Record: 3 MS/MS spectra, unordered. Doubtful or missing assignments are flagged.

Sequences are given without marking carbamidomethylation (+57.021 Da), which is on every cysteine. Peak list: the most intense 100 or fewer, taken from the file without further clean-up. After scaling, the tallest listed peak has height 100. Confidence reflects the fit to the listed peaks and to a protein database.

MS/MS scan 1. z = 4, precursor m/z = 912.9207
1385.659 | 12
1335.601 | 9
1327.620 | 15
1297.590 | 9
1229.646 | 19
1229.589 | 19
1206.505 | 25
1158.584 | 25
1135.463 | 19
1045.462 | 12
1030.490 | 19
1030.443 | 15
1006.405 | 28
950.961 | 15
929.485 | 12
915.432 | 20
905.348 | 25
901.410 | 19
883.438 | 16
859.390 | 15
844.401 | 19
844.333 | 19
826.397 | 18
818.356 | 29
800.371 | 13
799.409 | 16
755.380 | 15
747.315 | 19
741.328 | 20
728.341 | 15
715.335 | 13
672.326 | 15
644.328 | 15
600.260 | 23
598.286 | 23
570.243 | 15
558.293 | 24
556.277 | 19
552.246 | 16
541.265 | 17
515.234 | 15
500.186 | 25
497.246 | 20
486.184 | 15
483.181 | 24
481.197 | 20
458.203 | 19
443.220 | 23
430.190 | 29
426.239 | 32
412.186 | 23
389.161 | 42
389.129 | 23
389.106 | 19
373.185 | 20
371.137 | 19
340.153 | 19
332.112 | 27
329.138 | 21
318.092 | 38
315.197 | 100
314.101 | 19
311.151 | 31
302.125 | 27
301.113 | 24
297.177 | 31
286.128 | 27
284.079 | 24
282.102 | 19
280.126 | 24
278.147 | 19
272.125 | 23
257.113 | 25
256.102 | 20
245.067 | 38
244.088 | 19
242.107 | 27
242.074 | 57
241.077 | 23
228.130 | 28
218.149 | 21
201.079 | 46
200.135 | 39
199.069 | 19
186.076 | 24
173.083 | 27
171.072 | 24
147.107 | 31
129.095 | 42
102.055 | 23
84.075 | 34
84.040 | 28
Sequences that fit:
1. GSDESDDAKTEAQVQSTAEAGQDVAKEEQAQ[Deamidated]EPAK - long shot, 30%
Fragment annotation: y3 (315.197) | b3-18 (242.074) | y4-18 (426.239) | b10 (1006.405) | y10 (1158.584) | b9 (905.348) | imm(E) (102.055) | b4 (389.129) | y2 (218.149) | y26(3+) (915.432) | y5-18(2+) (278.147) | y11 (1229.589) | y8 (901.410) | b21-18(2+) (1030.443) | y6 (644.328)

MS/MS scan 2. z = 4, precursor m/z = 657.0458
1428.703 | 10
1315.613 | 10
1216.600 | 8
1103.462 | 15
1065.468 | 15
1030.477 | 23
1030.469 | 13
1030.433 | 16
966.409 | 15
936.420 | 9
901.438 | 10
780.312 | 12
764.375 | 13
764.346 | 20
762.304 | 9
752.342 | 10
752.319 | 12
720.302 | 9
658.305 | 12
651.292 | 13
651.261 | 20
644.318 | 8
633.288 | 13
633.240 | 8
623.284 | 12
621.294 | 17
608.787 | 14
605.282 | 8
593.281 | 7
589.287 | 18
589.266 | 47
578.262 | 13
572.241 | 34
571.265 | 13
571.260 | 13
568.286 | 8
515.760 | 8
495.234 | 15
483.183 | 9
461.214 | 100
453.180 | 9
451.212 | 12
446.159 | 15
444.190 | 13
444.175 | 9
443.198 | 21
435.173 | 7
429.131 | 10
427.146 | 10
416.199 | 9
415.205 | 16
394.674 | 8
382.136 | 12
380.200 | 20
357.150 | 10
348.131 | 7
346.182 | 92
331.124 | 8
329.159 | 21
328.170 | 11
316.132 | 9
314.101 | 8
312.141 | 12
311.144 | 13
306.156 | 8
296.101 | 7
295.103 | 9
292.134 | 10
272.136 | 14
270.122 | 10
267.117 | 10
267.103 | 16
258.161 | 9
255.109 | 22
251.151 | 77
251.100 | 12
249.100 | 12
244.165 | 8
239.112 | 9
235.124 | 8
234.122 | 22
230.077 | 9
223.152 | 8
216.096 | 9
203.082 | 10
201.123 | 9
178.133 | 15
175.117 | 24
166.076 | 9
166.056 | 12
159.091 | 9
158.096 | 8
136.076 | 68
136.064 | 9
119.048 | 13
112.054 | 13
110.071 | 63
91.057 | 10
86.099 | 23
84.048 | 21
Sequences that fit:
1. LHEDTPAHEWVITNDDYQN[Deamidated]GNR - near certain, 98%
Elemental formula: C112H161N33O41; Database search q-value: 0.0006
Fragment annotation: y4 (461.214) | y3 (346.182) | b2 (251.151) | imm(Y) (136.076) | imm(H) (110.071) | y5 (589.266) | y5-17 (572.241) | y1 (175.117) | imm(L/I) (86.099) | y3-17 (329.159) | y4-18 (443.198) | b3 (380.200) | b7 (764.346) | y2-17 (272.136) | b5-18 (578.262) | y4-17 (444.190) | b9 (1030.469) | int HED (382.136) | b8(2+) (451.212) | y6 (752.342) | b11 (1315.613) | b12 (1428.703) | int ND (230.077) | b4-18(2+) (239.112) | y8-17(2+) (483.183) | imm(W) (159.091) | int EW (316.132) | y1-17 (158.096) | a2 (223.152) | int PAH (306.156) | int TND (331.124)

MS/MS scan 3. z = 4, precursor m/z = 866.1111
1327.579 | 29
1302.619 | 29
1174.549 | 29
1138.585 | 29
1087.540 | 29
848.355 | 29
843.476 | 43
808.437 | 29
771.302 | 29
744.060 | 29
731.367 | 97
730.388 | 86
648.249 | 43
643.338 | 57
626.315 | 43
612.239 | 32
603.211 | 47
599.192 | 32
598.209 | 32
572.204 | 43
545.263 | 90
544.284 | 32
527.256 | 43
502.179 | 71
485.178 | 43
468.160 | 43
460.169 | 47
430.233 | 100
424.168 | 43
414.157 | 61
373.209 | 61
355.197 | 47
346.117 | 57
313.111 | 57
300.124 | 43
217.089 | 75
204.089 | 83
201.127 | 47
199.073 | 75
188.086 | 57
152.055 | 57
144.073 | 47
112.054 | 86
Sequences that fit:
1. NSEESSSSSEDTNNATDTNTSESQDISVN[Deamidated]GPEK - long shot, 35%
2. NSEESSSSSEDTNNATDTN[Deamidated]TSESQDISVNGPEK - long shot, 10%
3. NSEESSSSSEDTN[Deamidated]NATDTNTSESQDISVNGPEK - long shot, 10%
4. NSEESSSSSEDTNN[Deamidated]ATDTNTSESQDISVNGPEK - long shot, 10%
Same sequence; the site is what is uncertain.
Fragment annotation (top candidate): y4 (430.233) | y7 (731.367) | y5 (545.263) | y3 (373.209) | b3-18 (313.111) | y3-18 (355.197) | b4 (460.169) | y5-18 (527.256) | y6-18 (626.315) | y10 (1087.540) | y25(2+) (1327.579)

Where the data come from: The sample under study is from Bacillus subtilis. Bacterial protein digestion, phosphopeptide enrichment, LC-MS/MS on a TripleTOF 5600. Digestion was done with trypsin. Data were collected on TripleTOF 5600.